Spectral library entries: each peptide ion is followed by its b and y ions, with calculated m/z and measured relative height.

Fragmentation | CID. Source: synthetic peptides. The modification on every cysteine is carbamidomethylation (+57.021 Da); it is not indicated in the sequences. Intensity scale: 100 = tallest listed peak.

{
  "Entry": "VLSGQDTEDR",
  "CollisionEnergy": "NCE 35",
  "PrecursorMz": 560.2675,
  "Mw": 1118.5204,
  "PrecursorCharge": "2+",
  "ions": [[175.119,1,"y1"],[213.160,15,"b2"],[290.146,4,"y2"],[300.192,5,"b3"],[318.135,1,"y5++"],[357.213,1,"b4"],[382.164,2,"y6++"],[410.675,1,"y7++"],[419.188,3,"y3"],[454.191,24,"y8++"],[485.272,3,"b5"],[510.733,13,"y9++"],[520.236,6,"y4"],[600.299,3,"b6"],[635.263,13,"y5"],[701.346,1,"b7"],[763.322,5,"y6"],[820.343,16,"y7"],[830.389,2,"b8"],[907.375,100,"y8"],[945.416,2,"b9"],[1020.459,1,"y9"]]
}

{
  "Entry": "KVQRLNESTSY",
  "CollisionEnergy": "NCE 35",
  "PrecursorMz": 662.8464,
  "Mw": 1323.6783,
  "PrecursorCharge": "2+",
  "ions": [[182.081,1,"y1"],[228.171,3,"b2"],[269.113,19,"y2"],[313.211,2,"b5++"],[356.229,3,"b3"],[370.161,7,"y3"],[370.232,7,"b6++"],[434.754,12,"b7++"],[457.193,9,"y4"],[478.270,14,"b8++"],[485.235,4,"y8++"],[512.330,15,"b4"],[528.793,57,"b9++"],[549.265,15,"y9++"],[572.309,100,"b10++"],[586.235,4,"y5"],[625.414,15,"b5"],[700.278,4,"y6"],[739.457,22,"b6"],[813.362,5,"y7"],[868.500,44,"b7"],[955.532,17,"b8"],[969.464,9,"y8"],[1056.580,12,"b9"],[1097.522,25,"y9"],[1143.612,5,"b10"],[1196.591,29,"y10"]]
}

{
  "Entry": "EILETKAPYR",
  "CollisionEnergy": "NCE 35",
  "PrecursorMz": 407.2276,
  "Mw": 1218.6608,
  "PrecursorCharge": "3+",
  "ions": [[169.595,1,"y2++"],[175.119,1,"y1"],[218.121,28,"y3++"],[243.134,13,"b2"],[253.640,5,"y4++"],[317.687,17,"y5++"],[338.182,36,"y2"],[356.218,1,"b3"],[357.705,1,"b6++"],[368.211,100,"y6++"],[393.224,3,"b7++"],[432.732,63,"y7++"],[435.235,68,"y3"],[441.750,1,"b8++"],[485.261,2,"b4"],[489.274,37,"y8++"],[506.272,9,"y4"],[523.282,1,"b9++"],[545.816,1,"y9++"],[586.308,1,"b5"],[634.367,1,"y5"],[714.403,1,"b6"],[735.415,1,"y6"],[785.440,1,"b7"]]
}

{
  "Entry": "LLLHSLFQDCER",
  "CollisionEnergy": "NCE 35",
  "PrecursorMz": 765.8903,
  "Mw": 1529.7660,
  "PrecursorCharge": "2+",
  "ions": [[227.175,3,"b2"],[304.162,1,"y2"],[339.221,1,"b6++"],[340.259,1,"b3"],[412.755,1,"b7++"],[427.677,1,"y6++"],[464.192,28,"y3"],[477.318,20,"b4"],[484.219,1,"y7++"],[534.298,1,"b9++"],[564.350,17,"b5"],[579.219,16,"y4"],[596.264,57,"y9++"],[614.313,1,"b10++"],[652.806,65,"y10++"],[677.434,20,"b6"],[678.834,8,"b11++"],[707.278,23,"y5"],[709.348,15,"y11++"],[824.503,12,"b7"],[854.346,58,"y6"],[952.561,9,"b8"],[967.430,41,"y7"],[1054.462,100,"y8"],[1067.588,18,"b9"],[1191.521,23,"y9"],[1227.619,1,"b10"],[1304.605,6,"y10"],[1356.662,5,"b11"],[1417.689,1,"y11"]]
}

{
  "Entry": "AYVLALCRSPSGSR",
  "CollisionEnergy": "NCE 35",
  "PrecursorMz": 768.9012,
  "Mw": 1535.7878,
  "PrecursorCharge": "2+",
  "ions": [[235.108,40,"b2"],[262.151,3,"y2"],[319.172,6,"y3"],[334.176,59,"b3"],[373.699,5,"y7++"],[406.204,21,"y4"],[447.260,15,"b4"],[474.260,2,"b8++"],[503.257,88,"y5"],[518.297,41,"b5"],[545.775,16,"y10++"],[566.303,5,"b10++"],[590.289,100,"y6"],[602.317,26,"y11++"],[631.381,38,"b6"],[638.329,9,"b12++"],[651.851,18,"y12++"],[681.845,12,"b13++"],[733.383,20,"y13++"],[746.390,17,"y7"],[791.412,9,"b7"],[906.421,16,"y8"],[947.513,86,"b8"],[1019.505,13,"y9"],[1034.545,72,"b9"],[1090.542,10,"y10"],[1131.598,6,"b10"],[1203.626,4,"y11"],[1218.630,18,"b11"],[1275.651,15,"b12"],[1302.695,2,"y12"],[1362.683,57,"b13"]]
}

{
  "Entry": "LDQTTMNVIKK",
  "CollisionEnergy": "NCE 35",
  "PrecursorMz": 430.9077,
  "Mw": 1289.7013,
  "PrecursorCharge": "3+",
  "ions": [[138.108,1,"y2++"],[147.113,13,"y1"],[229.118,17,"b2"],[244.184,3,"y4++"],[275.208,16,"y2"],[301.205,3,"y5++"],[357.177,5,"b3"],[366.725,6,"y6++"],[388.292,14,"y3"],[417.249,11,"y7++"],[487.360,6,"y4"],[531.802,89,"y9++"],[559.272,6,"b5"],[572.805,9,"b10++"],[589.316,100,"y10++"],[601.403,10,"y5"],[690.313,3,"b6"],[732.444,4,"y6"],[804.356,1,"b7"],[833.491,1,"y7"],[903.424,1,"b8"],[934.539,1,"y8"],[1016.508,1,"b9"]]
}

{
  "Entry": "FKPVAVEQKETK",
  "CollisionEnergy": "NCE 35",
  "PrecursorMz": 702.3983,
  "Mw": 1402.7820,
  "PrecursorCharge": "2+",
  "ions": [[248.160,4,"y2"],[276.171,11,"b2"],[373.223,1,"b3"],[377.203,1,"y3"],[386.224,1,"b7++"],[431.237,1,"y7++"],[450.253,1,"b8++"],[466.756,2,"y8++"],[472.292,1,"b4"],[505.298,2,"y4"],[514.300,1,"b9++"],[516.290,1,"y9++"],[543.329,2,"b5"],[564.817,100,"y10++"],[578.822,1,"b10++"],[628.864,6,"y11++"],[629.346,6,"b11++"],[633.357,5,"y5"],[642.397,3,"b6"],[762.399,8,"y6"],[771.440,3,"b7"],[861.468,10,"y7"],[899.499,1,"b8"],[932.505,14,"y8"],[1027.594,3,"b9"],[1031.573,3,"y9"],[1128.626,79,"y10"],[1156.636,7,"b10"],[1256.721,1,"y11"],[1257.684,2,"b11"]]
}

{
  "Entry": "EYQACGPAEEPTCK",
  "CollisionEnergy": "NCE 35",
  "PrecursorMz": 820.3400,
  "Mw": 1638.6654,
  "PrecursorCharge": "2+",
  "ions": [[293.113,1,"b2"],[307.143,4,"y2"],[408.191,3,"y3"],[417.687,1,"y7++"],[421.172,6,"b3"],[466.213,1,"y8++"],[492.209,7,"b4"],[494.724,1,"y9++"],[505.244,65,"y4"],[574.739,6,"y10++"],[610.258,5,"y11++"],[634.286,53,"y5"],[652.240,16,"b5"],[674.287,28,"y12++"],[709.261,9,"b6"],[755.819,3,"y13++"],[763.329,16,"y6"],[806.314,1,"b7"],[834.366,2,"y7"],[877.351,5,"b8"],[931.419,38,"y8"],[988.440,100,"y9"],[1006.393,21,"b9"],[1135.436,34,"b10"],[1148.471,47,"y10"],[1219.508,34,"y11"],[1232.489,1,"b11"],[1333.536,2,"b12"],[1347.567,1,"y12"],[1493.567,3,"b13"]]
}

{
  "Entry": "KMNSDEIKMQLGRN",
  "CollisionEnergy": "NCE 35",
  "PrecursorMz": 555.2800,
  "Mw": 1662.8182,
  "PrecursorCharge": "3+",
  "ions": [[230.137,1,"y4++"],[231.112,1,"b4++"],[260.143,4,"b2"],[289.162,1,"y2"],[294.167,1,"y5++"],[346.183,14,"y3"],[353.147,1,"b6++"],[359.687,5,"y6++"],[374.186,1,"b3"],[423.734,12,"y7++"],[459.267,21,"y4"],[461.218,2,"b4"],[473.737,3,"b8++"],[480.276,23,"y8++"],[539.257,9,"b9++"],[544.798,11,"y9++"],[576.245,9,"b5"],[587.326,27,"y5"],[602.311,5,"y10++"],[603.286,4,"b10++"],[645.827,15,"y11++"],[688.339,9,"b12++"],[702.849,33,"y12++"],[705.287,20,"b6"],[718.366,43,"y6"],[766.390,9,"b13++"],[768.369,100,"y13++"],[818.371,26,"b7"],[846.461,7,"y7"],[946.466,9,"b8"],[959.545,2,"y8"],[1077.507,1,"b9"],[1088.588,1,"y9"],[1203.615,1,"y10"],[1205.565,1,"b10"],[1290.647,1,"y11"]]
}